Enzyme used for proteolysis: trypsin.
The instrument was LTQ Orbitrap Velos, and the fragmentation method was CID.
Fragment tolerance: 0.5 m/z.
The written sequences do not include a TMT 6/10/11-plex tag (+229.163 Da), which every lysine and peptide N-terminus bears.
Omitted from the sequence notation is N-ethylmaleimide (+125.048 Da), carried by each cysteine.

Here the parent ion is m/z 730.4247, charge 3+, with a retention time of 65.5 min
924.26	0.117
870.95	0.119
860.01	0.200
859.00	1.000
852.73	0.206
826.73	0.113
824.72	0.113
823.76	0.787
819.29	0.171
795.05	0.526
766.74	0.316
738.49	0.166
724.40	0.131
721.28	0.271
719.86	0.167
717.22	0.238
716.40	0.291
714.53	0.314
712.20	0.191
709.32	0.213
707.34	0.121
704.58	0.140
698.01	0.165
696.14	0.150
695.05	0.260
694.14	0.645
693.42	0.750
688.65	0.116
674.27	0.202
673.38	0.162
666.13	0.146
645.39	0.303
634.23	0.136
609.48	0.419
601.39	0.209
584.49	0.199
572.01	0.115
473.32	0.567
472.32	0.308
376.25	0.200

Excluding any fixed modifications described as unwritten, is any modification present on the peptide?
No, none to report.

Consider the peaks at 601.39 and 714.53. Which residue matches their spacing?
The difference is 113.14, which corresponds to leucine or isoleucine (L/I), residue mass 113.08.

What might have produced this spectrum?
RLSLEDQAFWLQPK
Conf.: almost certain, 99%

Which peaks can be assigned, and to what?
y1: 376.25
y2: 473.32
y3: 601.39
y4: 714.53
b6²⁺: 472.32
b8²⁺: 572.01
b9²⁺: 645.39
b10²⁺: 738.49
b11²⁺: 795.05
b12²⁺: 859.00

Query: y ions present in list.
y1, y2, y3 and y4.

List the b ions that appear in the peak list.
b6, b8, b9, b10, b11 and b12.

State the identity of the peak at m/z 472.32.
You are looking at b6²⁺ at m/z 472.32, which corresponds to the first 6 residues (RLSLED), charge 2+.

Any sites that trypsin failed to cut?
1; cleavage was missed after R1.